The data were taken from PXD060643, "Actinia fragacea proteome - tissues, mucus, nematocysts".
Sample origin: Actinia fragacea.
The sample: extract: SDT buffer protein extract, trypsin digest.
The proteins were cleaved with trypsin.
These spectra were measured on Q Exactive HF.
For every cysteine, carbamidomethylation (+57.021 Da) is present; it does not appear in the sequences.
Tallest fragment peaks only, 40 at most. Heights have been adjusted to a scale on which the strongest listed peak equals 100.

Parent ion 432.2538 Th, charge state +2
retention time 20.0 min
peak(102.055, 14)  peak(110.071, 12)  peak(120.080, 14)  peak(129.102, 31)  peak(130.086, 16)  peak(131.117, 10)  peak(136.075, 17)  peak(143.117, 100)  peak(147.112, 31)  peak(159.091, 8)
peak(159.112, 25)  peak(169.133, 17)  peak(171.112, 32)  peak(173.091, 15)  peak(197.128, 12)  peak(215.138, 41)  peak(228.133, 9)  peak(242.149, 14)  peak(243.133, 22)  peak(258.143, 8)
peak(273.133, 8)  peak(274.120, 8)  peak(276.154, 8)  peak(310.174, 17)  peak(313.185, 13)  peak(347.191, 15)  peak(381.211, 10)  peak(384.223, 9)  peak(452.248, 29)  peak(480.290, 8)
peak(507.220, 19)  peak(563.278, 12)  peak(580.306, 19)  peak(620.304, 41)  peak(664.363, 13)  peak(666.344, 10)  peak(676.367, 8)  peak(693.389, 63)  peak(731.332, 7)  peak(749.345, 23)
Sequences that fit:
  AVLQAAYK (high, 99%)
Mods: none
Precursor mass error: +2.1 ppm
Matched intensity: 54%
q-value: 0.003
Protein: Major antigen-like (LOC116302485, A0A6P8ILG1)
Residues: 2542-2549
Termini: one end was not made by the enzyme
Matched peaks: {"y1": 147.112, "y2": 310.174, "y3": 381.211, "y4": 452.248, "y5": 580.306, "y6": 693.389, "b2": 171.112, "y1-H2O": 129.102, "y1-NH3": 130.086, "y5-NH3": 563.278, "y6-NH3": 676.367, "a2": 143.117, "internal-LQ": 242.149, "internal-LQA": 313.185, "internal-LQAA": 384.223, "imm Y": 136.075}